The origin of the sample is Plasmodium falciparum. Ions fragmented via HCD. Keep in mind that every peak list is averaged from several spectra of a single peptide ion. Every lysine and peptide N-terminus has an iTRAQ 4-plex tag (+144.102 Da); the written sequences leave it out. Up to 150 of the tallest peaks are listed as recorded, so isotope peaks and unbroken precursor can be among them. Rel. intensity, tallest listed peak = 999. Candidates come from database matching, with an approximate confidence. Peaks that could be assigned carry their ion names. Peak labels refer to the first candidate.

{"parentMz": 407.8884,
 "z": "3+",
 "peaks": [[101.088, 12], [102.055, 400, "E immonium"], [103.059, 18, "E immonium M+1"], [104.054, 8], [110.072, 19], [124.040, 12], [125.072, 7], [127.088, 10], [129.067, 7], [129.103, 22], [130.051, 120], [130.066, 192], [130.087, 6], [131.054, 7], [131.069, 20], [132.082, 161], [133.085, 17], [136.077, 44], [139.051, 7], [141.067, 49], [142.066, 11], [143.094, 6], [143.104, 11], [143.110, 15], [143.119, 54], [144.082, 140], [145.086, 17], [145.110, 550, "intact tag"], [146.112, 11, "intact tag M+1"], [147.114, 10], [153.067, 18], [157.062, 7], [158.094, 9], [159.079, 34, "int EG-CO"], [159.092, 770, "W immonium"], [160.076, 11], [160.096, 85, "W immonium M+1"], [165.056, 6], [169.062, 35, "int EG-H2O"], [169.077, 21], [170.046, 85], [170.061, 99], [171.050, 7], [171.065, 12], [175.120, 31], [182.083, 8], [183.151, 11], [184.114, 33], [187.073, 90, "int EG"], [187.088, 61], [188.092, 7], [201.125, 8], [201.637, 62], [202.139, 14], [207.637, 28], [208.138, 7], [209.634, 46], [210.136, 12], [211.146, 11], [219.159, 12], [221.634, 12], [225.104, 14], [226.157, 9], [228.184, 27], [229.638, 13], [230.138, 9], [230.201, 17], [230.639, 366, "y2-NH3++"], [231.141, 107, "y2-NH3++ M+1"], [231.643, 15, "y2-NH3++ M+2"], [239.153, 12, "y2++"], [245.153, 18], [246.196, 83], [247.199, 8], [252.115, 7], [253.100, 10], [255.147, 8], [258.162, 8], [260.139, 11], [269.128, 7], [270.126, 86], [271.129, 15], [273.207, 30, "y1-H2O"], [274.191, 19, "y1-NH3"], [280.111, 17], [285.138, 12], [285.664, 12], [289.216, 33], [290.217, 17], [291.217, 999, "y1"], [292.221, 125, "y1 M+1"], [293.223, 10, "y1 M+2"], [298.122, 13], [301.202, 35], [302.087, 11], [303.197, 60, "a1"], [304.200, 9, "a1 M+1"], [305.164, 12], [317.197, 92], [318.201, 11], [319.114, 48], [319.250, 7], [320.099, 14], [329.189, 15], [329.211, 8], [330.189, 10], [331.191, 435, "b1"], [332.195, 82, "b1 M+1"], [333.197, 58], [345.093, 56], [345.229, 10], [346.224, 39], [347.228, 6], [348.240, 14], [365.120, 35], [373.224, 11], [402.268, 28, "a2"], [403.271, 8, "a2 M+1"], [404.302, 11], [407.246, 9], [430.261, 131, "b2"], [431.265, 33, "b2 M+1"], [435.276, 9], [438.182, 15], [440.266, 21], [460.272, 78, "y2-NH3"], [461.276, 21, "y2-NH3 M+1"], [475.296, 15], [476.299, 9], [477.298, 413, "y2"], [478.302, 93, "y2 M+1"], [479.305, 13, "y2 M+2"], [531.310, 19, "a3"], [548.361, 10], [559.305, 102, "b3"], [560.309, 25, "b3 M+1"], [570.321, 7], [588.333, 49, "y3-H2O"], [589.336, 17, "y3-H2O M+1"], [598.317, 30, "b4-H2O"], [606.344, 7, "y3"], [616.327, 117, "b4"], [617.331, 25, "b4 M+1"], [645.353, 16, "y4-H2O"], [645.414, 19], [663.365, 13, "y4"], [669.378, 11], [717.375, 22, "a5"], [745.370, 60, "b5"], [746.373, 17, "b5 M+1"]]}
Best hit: WVEGEWK - 99%
Mods: only the fixed ones
Explained intensity: 67%
Order taken from the database: none